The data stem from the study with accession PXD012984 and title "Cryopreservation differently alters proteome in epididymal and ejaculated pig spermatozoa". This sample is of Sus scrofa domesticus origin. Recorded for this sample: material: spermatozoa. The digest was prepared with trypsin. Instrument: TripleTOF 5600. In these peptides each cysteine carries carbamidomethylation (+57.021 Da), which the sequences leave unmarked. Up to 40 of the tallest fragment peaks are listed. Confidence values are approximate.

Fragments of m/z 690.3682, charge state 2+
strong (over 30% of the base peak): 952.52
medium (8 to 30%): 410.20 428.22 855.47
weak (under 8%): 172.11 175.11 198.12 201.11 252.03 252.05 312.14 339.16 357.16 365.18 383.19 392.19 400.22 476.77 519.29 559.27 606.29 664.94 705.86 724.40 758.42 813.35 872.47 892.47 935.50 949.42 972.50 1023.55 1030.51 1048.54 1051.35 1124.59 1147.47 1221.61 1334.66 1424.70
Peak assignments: y(10) = 952.52; y(9) = 855.47; b(5)-H2O = 410.20; b(5) = 428.22; y(8) = 758.42; y(10)^2 = 476.77; y(10)-NH3 = 935.50; y(5) = 519.29; y(11) = 1023.55; y(12) = 1124.59; b(4)-H2O = 339.16
Peptide call: TGPTAPPPAALGSSR
Probability correct: 0.90
Mods: none | Chemical formula: C59H98N18O20 | Calculated monoisotopic mass: 1378.7205 Da | Intensity explained: 73%